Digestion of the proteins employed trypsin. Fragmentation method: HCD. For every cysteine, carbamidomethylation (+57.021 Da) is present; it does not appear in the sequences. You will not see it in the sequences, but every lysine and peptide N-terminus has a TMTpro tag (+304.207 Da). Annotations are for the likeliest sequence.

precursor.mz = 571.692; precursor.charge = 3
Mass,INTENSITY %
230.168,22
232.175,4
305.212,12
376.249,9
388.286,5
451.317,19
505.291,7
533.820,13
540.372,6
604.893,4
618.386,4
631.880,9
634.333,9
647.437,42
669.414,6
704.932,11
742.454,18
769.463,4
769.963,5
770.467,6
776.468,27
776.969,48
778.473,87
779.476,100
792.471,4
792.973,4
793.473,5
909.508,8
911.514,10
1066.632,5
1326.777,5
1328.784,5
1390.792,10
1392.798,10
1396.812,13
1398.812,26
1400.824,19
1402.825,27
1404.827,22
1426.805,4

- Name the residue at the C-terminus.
  K = lysine.

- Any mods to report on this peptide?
  No, none.

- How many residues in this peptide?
  7 residues long.

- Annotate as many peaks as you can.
  305.212 intact tag, 376.249 b(1)+, 451.317 y(1)+, 505.291 b(2)+, 533.820 b(4)++, 540.372 y(4)++, 604.893 y(5)++, 631.880 b(6)++, 634.333 b(3)+, 647.437 y(3)+, 669.414 y(6)++, 1066.632 b(4)+

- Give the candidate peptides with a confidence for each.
  AEEKPVK
Probability: 99%

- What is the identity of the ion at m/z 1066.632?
  You are looking at b(4)+ at m/z 1066.632, which corresponds to the first 4 residues (AEEK), charge 1+.

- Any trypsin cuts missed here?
  None were missed.

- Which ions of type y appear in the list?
  y1, y3, y4, y5 and y6.